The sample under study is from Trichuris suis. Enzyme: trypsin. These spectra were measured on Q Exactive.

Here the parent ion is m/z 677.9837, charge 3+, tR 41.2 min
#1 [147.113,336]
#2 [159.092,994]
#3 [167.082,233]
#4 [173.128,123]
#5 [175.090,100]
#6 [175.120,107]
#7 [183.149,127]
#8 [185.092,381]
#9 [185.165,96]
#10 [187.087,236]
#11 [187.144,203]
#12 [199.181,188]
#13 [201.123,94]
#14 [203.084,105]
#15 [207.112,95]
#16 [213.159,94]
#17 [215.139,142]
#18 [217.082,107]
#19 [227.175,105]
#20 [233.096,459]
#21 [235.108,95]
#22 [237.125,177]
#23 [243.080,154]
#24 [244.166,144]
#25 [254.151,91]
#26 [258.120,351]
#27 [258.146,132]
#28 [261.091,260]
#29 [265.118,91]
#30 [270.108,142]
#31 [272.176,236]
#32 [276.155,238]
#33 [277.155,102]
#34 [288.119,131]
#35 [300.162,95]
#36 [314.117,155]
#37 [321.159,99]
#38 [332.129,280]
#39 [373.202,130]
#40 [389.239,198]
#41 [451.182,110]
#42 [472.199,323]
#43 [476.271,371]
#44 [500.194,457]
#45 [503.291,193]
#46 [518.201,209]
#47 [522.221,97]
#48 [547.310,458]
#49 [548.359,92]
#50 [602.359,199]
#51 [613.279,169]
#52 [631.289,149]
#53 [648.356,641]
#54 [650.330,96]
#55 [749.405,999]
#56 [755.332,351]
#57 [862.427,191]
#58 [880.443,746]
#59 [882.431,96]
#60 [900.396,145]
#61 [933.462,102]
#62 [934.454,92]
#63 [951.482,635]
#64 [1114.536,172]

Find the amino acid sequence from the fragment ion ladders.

The precursor at m/z 677.9837, charge 3+, has a neutral mass of 2030.929 Da.

Starting from water plus a proton (19.018), the y series reads from the C-terminus:
y1 147.113: +128.095 = K
y2 276.155: +129.042 = E
y3 389.239: +113.084 = L/I
y4 476.271: +87.032 = S
y5 547.310: +71.039 = A
y6 648.356: +101.046 = T
y7 749.405: +101.049 = T
y8 880.443: +131.038 = M
y9 951.482: +71.039 = A
y10 1114.536: +163.054 = Y
Last y ion to whole peptide (MH+): 917.40 = a stretch that the mass alone does not identify

Take a proton (1.007) as the start and read the b series from the N-terminus:
b2 261.091: +260.084 = a gap (could be E + M, in either order)
b3 332.129: +71.038 = A
b4 518.201: +186.072 = W
b5 631.289: +113.088 = L/I

Across the two ladders, b 631.289 to the complement of y 1114.536: 287.12 = a gap (could be T + W, in either order)

Together the steps give (260.084 Da)AWL(287.12 Da)YAMTTASLEK, with each open stretch written as its mass. L stands for leucine or isoleucine, which have the same mass.

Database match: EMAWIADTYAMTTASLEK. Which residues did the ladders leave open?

260.084 Da is EM, whose residues add up to 260.083.
287.12 Da is ADT, whose residues add up to 287.112.
Peptide mass: 2030.933 Da (calculated).

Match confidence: 99%
Annotated peaks: 147.113 -> y1; 159.092 -> imm. W; 173.128 -> internal-SL-CO; 175.090 -> internal-MA-CO; 201.123 -> internal-SL; 203.084 -> internal-MA; 207.112 -> internal-YA-CO; 217.082 -> internal-DT; 233.096 -> a2; 235.108 -> internal-YA; 237.125 -> internal-TY-CO; 243.080 -> b2-H2O; 258.146 -> y2-H2O; 261.091 -> b2; 265.118 -> internal-TY; 270.108 -> internal-ADT-H2O; 276.155 -> y2; 288.119 -> internal-ADT; 314.117 -> b3-H2O; 332.129 -> b3; 389.239 -> y3; 451.182 -> internal-ADTY; 476.271 -> y4; 500.194 -> b4-H2O; 518.201 -> b4; 547.310 -> y5; 613.279 -> b5-H2O; 631.289 -> b5; 648.356 -> y6; 749.405 -> y7; 862.427 -> y8-H2O; 880.443 -> y8; 900.396 -> b8-H2O; 933.462 -> y9-H2O; 934.454 -> y9-NH3; 951.482 -> y9; 1114.536 -> y10